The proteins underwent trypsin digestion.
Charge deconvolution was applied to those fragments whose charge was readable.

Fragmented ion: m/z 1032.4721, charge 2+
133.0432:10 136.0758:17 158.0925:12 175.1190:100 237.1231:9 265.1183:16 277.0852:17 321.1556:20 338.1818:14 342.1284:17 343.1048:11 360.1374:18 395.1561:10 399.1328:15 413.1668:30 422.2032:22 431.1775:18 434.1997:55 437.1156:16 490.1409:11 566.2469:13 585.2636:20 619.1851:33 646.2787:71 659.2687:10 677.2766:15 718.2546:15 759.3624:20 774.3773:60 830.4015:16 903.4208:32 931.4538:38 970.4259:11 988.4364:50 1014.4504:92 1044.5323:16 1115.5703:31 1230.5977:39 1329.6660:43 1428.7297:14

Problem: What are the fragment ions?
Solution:
- 175.1190: y1 +R
- 434.1997: y4 +SGD
- 646.2787: y6 +PD
- 759.3624: y7 +L
- 830.4015: y8 +A
- 931.4538: y9 +T
- 1044.5323: y10 +I
- 1115.5703: y11 +A
- 1230.5977: y12 +D
- 1329.6660: y13 +V
- 1428.7297: y14 +V
- 360.1374: b3 +QAC(+57.02)
- 158.0925: y1-NH3
- 343.1048: b3-NH3
- 490.1409: b4-NH3
- 619.1851: b5-NH3
- 718.2546: b6-NH3
- 277.0852: internal-M(+15.99)E
- 437.1156: internal-C(+57.02)M(+15.99)E
- 133.0432: C(cam) immonium

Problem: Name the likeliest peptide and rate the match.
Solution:
  QAC(+57.02)M(+15.99)EVVDAITALPDSGDR | almost certain

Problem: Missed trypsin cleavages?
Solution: No site was missed.

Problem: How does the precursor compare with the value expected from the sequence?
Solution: -0.1 ppm, based on a calculated m/z of 1032.4723.

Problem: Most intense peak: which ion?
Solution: The signal at m/z 175.1190 corresponds to y1, namely the last residue (R), charge 1+.